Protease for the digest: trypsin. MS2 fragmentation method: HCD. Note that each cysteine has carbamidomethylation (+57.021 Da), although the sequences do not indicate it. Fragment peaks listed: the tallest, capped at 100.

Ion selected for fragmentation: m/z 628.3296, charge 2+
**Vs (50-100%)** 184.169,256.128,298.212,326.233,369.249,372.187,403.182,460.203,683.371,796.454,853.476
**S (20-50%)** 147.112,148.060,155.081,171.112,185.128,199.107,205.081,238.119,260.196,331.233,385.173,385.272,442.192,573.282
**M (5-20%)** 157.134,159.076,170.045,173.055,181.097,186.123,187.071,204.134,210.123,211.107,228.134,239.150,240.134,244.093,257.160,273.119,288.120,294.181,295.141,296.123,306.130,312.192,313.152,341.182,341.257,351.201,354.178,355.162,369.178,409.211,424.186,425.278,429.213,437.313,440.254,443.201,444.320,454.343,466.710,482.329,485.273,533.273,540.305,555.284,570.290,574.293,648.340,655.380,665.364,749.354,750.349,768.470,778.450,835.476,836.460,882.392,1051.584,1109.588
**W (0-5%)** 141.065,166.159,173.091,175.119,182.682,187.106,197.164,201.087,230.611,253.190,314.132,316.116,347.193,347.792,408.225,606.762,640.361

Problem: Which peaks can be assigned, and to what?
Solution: 148.060 -> y1, 205.081 -> y2, 306.130 -> y3, 403.182 -> y4, 460.203 -> y5, 573.282 -> y6, 257.160 -> b2, 372.187 -> b3, 570.290 -> b5, 683.371 -> b6, 796.454 -> b7, 853.476 -> b8, 1051.584 -> b10, 187.071 -> y2-H2O, 288.120 -> y3-H2O, 385.173 -> y4-H2O, 442.192 -> y5-H2O, 239.150 -> b2-H2O, 240.134 -> b2-NH3, 354.178 -> b3-H2O, 355.162 -> b3-NH3, 665.364 -> b6-H2O, 778.450 -> b7-H2O, 655.380 -> a6, 141.065 -> TG-H2O internal, 155.081 -> GP internal, 159.076 -> TG internal, 171.112 -> LG internal, 181.097 -> PT-H2O internal, 199.107 -> PT internal, 238.119 -> GPT-H2O internal, 244.093 -> QD internal, 256.128 -> GPT internal, 294.181 -> PTI-H2O internal, 296.123 -> DPT-H2O internal, 312.192 -> PTI internal, 313.152 -> GPTG internal, 314.132 -> DPT internal, 425.278 -> PTIL internal

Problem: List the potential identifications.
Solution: KQDPTILGPTGE [0.99]

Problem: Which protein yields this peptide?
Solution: Uncharacterized protein (Bd0641, Q6MQ44, Bdellovibrio bacteriovorus), residues 415 to 426.

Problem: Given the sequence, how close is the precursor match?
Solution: Theory gives m/z 628.3301; the error is then -0.7 ppm.